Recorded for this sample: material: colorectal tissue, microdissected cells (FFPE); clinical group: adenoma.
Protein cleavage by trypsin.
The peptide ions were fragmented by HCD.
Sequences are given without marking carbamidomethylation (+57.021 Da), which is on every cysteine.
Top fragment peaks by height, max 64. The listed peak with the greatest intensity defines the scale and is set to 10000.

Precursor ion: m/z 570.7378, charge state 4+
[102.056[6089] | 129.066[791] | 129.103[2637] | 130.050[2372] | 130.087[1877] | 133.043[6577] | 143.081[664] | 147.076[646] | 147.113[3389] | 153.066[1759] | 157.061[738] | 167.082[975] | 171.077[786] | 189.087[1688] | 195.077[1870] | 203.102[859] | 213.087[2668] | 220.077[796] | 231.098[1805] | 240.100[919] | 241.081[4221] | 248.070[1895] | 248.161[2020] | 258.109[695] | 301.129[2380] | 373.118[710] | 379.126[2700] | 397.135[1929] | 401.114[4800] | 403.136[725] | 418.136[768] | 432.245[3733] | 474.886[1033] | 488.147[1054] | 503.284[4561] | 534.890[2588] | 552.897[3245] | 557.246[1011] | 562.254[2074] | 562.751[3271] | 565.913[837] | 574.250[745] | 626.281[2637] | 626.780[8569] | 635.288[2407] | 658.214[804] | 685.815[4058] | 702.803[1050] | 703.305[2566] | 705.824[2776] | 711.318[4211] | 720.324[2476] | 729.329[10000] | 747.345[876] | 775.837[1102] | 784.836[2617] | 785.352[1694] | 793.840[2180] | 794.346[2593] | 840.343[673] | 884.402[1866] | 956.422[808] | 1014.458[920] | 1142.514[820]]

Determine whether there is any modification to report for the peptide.
No modifications to list.

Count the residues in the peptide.
Length: 20 residues.

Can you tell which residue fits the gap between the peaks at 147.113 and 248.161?
The interval measures 101.048 and matches threonine (T), residue mass 101.048.

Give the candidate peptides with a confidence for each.
1. EECSSTESTQQEHEDAPSTK [secure]

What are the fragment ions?
729.329 [y13^2], 626.780 [y11-NH3^2], 133.043 [imm. C(cam)], 102.056 [a1], 401.114 [b3-H2O], 503.284 [y5], 241.081 [b2-H2O], 685.815 [y12^2], 432.245 [y4], 147.113 [y1], 562.751 [y10-NH3^2], 129.103 [y1-H2O], 626.281 [y11-H2O^2], 784.836 [y14-H2O^2], 794.346 [y14^2+i], 720.324 [y13-H2O^2], 635.288 [y11^2], 793.840 [y14^2], 562.254 [y10-H2O^2], 248.161 [y2], 248.070 [int CS], 130.087 [y1-NH3], 884.402 [y8], 231.098 [a2], 189.087 [int ST], 488.147 [b4-H2O], 240.100 [int QE-H2O], 747.345 [y7], 220.077 [int CS-CO], 171.077 [int ST-H2O], 258.109 [int QE]

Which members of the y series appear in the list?
y1, y2, y4, y5, y7, y8, y11, y12, y13 and y14.

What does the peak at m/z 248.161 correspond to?
The ion observed at m/z 248.161 is y2. It represents the last 2 residues (TK), charge 1+.